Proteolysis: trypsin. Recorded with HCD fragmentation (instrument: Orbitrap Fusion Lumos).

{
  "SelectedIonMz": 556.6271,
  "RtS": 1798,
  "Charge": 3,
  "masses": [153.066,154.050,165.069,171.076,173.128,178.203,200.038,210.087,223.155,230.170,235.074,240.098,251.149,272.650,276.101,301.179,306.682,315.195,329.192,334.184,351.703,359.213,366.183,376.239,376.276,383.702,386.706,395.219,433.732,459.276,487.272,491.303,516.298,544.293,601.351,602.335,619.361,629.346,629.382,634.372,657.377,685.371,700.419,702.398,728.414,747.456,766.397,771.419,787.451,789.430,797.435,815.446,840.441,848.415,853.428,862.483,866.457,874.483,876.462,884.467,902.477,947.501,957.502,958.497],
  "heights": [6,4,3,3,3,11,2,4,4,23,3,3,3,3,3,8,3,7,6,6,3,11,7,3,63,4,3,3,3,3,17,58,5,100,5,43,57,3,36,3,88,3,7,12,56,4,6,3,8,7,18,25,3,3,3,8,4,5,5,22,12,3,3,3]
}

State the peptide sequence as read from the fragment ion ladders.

The precursor, m/z 556.6271 with charge state 3+, has neutral mass 1666.859 Da.

Starting from water plus a proton (19.018), the y series reads from the C-terminus:
y1 376.276: +357.258 = K(+229.16)
y2 491.303: +115.027 = D
y3 619.361: +128.058 = Q
y4 766.397: +147.036 = M(+15.99)
y5 853.428: +87.031 = S
Remaining mass between the last y ion and MH+: 814.44 = a gap, left open

Beginning at a proton (1.007), read the b ions from the N-terminus:
b1 359.213: +358.206 = E with the terminal +229.16
b2 487.272: +128.059 = Q
b3 544.293: +57.021 = G
b4 657.377: +113.084 = L/I
b5 728.414: +71.037 = A
b6 815.446: +87.032 = S
b7 902.477: +87.031 = S

We match the spectrum to [+229.1629]-EQGIASSM[+15.9949]QDK[+229.1629], calculated mass 1666.860 Da. The mass differences alone cannot distinguish L from I.

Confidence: high, 99%
Fragment assignments: intact tag = 230.170, int SM[+15.9949] = 235.074, int M[+15.9949]Q = 276.101, y3-H2O²⁺ = 301.179, y4-CH4SO²⁺ = 351.703, b1 = 359.213, y1 = 376.276, y4²⁺ = 383.702, a2 = 459.276, b2 = 487.272, y2 = 491.303, a3 = 516.298, b3 = 544.293, y3-H2O = 601.351, y3-NH3 = 602.335, y3 = 619.361, a4 = 629.382, b4 = 657.377, a5 = 700.419, y4-CH4SO = 702.398, b5 = 728.414, y4 = 766.397, a6 = 787.451, y5-CH4SO = 789.430, b6-H2O = 797.435, b6 = 815.446, y5 = 853.428, a7 = 874.483, y6-CH4SO = 876.462, b7-H2O = 884.467, b7 = 902.477, y7-CH4SO = 947.501